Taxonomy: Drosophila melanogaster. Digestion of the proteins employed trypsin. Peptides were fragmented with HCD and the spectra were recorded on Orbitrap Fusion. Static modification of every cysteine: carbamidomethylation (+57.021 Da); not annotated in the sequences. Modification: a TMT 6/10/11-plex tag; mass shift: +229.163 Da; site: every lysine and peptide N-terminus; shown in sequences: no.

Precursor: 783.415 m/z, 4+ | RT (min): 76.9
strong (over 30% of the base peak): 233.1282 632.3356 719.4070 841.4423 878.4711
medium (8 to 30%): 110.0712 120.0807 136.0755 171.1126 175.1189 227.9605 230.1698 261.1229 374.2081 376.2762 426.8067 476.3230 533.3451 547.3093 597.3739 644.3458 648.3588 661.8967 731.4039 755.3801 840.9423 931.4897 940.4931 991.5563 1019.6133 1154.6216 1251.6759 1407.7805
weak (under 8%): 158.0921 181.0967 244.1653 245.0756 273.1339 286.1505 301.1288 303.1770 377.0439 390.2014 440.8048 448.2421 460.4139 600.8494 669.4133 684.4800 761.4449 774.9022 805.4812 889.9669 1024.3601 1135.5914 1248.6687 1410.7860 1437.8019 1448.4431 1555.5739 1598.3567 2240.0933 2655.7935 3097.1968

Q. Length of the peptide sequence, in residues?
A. A total of 23 residues.

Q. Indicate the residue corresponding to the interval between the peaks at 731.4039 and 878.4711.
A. The residue matching the gap of 147.0672 is phenylalanine (F), residue mass 147.0684.

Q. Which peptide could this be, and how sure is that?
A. PKPVANQEDEDPTPYLFVSLEQR
Match confidence: high, 99%

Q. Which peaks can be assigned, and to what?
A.
* 120.08 = Imm-F
* 136.08 = Imm-Y
* 158.09 = y1-NH3+
* 171.11 = internal VA
* 175.12 = y1+
* 230.17 = whole tag
* 233.13 = internal PY-CO
* 245.08 = internal ED
* 261.12 = internal PY
* 286.15 = y2-NH3+
* 303.18 = y2+
* 374.21 = internal PYL
* 440.80 = b4++
* 476.32 = b5++
* 533.35 = b6++
* 597.37 = b7++
* 632.34 = y5+
* 661.90 = b8++
* 684.48 = b2+
* 719.41 = b9++
* 731.40 = y6+
* 841.44 = b11++
* 878.47 = y7+
* 889.97 = b12++
* 931.49 = b13-H2O++
* 940.49 = b13++
* 991.56 = y8+
* 1154.62 = y9+
* 1251.68 = y10+
* 1437.80 = b9+

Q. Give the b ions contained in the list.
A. b2, b4, b5, b6, b7, b8, b9, b11, b12 and b13.

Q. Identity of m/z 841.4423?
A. m/z 841.4423 is due to b11++, that is, the first 11 residues (PKPVANQEDED), charge 2+.

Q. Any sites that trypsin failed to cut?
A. No missed sites.